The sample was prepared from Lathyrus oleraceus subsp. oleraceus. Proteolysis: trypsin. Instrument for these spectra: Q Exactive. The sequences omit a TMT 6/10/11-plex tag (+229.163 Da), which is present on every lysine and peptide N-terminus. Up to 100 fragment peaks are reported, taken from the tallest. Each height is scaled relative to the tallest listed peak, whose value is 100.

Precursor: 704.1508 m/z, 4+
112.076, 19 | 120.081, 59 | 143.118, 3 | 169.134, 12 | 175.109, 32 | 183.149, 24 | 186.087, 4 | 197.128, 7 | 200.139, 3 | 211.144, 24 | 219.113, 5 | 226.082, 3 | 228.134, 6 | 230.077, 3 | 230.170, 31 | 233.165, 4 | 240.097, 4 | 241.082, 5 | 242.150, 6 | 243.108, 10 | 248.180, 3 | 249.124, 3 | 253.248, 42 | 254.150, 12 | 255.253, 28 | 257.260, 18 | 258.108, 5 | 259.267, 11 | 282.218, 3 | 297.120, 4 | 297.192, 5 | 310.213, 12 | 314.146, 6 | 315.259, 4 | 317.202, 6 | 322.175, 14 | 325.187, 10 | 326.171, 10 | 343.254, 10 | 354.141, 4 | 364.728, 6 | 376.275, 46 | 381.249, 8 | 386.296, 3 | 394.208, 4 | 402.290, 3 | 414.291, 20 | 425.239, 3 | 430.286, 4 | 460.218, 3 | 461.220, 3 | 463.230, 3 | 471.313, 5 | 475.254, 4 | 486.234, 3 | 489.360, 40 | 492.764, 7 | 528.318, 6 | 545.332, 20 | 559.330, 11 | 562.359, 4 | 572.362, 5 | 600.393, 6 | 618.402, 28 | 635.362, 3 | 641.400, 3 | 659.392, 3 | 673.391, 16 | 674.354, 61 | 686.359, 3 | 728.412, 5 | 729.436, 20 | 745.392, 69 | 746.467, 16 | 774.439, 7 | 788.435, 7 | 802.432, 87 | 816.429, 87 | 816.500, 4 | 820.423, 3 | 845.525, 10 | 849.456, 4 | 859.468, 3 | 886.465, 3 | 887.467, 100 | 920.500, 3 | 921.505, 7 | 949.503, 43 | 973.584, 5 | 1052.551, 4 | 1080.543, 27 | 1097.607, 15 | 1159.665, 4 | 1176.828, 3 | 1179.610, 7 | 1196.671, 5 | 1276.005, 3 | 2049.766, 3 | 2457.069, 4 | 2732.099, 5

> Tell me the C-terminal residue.
The residue is lysine (K).

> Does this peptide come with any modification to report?
No modifications to list.

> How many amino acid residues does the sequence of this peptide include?
The peptide is 23 residues long.

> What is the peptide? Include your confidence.
1) SLEDAAAPLVAFLQNAGAVQELK	very high, 99%

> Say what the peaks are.
* 120.081 = F immonium
* 183.149 = internal PL-CO
* 186.087 = internal NA
* 200.139 = internal VQ-CO
* 211.144 = internal PL
* 219.113 = internal AF
* 228.134 = internal VQ
* 230.170 = whole tag
* 240.097 = internal QE-H2O
* 242.150 = internal LQ
* 243.108 = internal QN
* 258.108 = internal QE
* 310.213 = internal PLV
* 314.146 = internal QNA
* 317.202 = b1
* 364.728 = y4-H2O(2+)
* 376.275 = y1
* 381.249 = internal APLV
* 402.290 = a2
* 430.286 = b2
* 489.360 = y2
* 528.318 = internal PLVAF
* 559.330 = b3
* 600.393 = y3-H2O
* 618.402 = y3
* 641.400 = internal PLVAFL
* 674.354 = b4
* 729.436 = y4-NH3
* 745.392 = b5
* 746.467 = y4
* 788.435 = a6
* 816.429 = b6
* 845.525 = y5
* 859.468 = a7
* 887.467 = b7
* 973.584 = y7
* 1097.607 = b9
* 1196.671 = b10

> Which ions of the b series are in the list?
b1, b2, b3, b4, b5, b6, b7, b9 and b10.

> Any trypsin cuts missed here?
The peptide contains none.

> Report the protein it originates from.
Eukaryotic translation initiation factor 3 subunit E (KIW84_056879, A0A9D4X241, Pisum sativum), residues 85 to 107 (shared; other genes: 1).

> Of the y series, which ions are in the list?
y1, y2, y3, y4, y5 and y7.